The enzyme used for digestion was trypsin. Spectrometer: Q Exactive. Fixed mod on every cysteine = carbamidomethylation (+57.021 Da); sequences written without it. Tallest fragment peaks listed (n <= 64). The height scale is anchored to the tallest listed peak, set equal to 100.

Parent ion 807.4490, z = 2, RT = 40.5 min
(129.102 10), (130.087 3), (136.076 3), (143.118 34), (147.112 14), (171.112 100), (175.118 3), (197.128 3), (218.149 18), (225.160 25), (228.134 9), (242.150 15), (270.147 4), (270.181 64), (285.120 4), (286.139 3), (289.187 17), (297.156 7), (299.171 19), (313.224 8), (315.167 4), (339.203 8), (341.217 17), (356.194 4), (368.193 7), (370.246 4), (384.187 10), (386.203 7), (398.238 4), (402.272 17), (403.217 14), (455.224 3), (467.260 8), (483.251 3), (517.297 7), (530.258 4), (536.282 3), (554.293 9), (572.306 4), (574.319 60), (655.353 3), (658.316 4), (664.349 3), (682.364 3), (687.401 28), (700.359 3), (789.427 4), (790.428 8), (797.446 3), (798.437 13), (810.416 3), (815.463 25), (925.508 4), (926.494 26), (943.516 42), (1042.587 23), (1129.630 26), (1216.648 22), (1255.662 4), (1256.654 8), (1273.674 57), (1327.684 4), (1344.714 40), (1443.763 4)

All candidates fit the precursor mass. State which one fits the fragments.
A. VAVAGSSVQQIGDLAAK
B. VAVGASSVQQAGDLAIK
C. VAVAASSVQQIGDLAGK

A. The number of matched b and y ions is 20 for A, 13 for B and 7 for C.

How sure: 99%
Fragment annotation: y1-H2O (129.102); y1-NH3 (130.087); a2 (143.118); y1 (147.112); b2 (171.112); y2 (218.149); int. VQ (228.134); int. QI (242.150); b3 (270.181); int. IGD (286.139); y3 (289.187); int. SVQ-H2O (297.156); int. QIG (299.171); a4 (313.224); int. SVQ (315.167); b4 (341.217); int. VQQ (356.194); a5 (370.246); b5 (398.238); y4 (402.272); b6-H2O (467.260); y5 (517.297); b7-H2O (554.293); b7 (572.306); y6 (574.319); y14-NH3²⁺ (664.349); y7 (687.401); y8-H2O (797.446); p-H2O²⁺ (798.437); y8 (815.463); y9-H2O (925.508); y9-NH3 (926.494); y9 (943.516); y10 (1042.587); y11 (1129.630); y12 (1216.648); y13-H2O (1255.662); y13-NH3 (1256.654); y13 (1273.674); y14-NH3 (1327.684); y14 (1344.714); y15 (1443.763)